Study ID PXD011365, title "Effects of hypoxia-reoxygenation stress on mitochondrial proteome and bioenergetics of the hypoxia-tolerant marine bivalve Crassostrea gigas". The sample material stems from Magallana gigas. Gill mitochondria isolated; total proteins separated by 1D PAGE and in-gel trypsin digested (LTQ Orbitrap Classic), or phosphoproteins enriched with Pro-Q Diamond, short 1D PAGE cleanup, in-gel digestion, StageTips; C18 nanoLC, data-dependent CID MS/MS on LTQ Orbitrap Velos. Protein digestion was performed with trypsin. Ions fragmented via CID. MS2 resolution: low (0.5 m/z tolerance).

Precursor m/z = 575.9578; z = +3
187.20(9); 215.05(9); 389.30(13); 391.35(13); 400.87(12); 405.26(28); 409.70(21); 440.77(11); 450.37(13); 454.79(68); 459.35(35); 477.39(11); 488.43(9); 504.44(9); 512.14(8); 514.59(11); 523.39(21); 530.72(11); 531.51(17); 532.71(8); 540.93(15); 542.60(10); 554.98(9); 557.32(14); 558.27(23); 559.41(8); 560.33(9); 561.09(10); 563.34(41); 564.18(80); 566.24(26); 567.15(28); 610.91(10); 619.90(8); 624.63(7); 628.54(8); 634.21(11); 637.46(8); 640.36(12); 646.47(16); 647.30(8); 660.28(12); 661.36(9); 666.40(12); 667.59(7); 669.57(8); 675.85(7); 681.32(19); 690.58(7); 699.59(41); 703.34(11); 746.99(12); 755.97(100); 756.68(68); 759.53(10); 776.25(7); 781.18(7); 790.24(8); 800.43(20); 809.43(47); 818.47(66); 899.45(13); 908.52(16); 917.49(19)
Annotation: 389.30 [y3 +NQK] | 488.43 [y4 +V] | 646.47 [y6 +GT] | 818.47 [y8 +N[Deamidated]G] | 409.70 [y8²⁺] | 917.49 [y9 +V] | 459.35 [y9²⁺] | 523.39 [y10²⁺ +Q] | 637.46 [y12²⁺ +EV] | 759.53 [y14²⁺ +IM] | 681.32 [b6] | 809.43 [b7 +Q] | 405.26 [b7²⁺] | 908.52 [b8 +V] | 454.79 [b8²⁺] | 540.93 [b10²⁺ +N[Deamidated]G] | 619.90 [b12²⁺ +GT] | 669.57 [b13²⁺ +V] | 800.43 [y8-H2O] | 560.33 [b11-H2O²⁺] | 610.91 [b12-H2O²⁺] | 703.34 [y7 or y13²⁺] | 647.30 [y6 13C]
Peptide call: AHIMEVQVN[Deamidated]GGTVNQK
Confidence: 99%
Elemental formula: C72H120N22O25S
Theoretical neutral mass: 1724.8516 Da
Cleavages seen: 8 of 15
Neutral mass: 1724.852 Da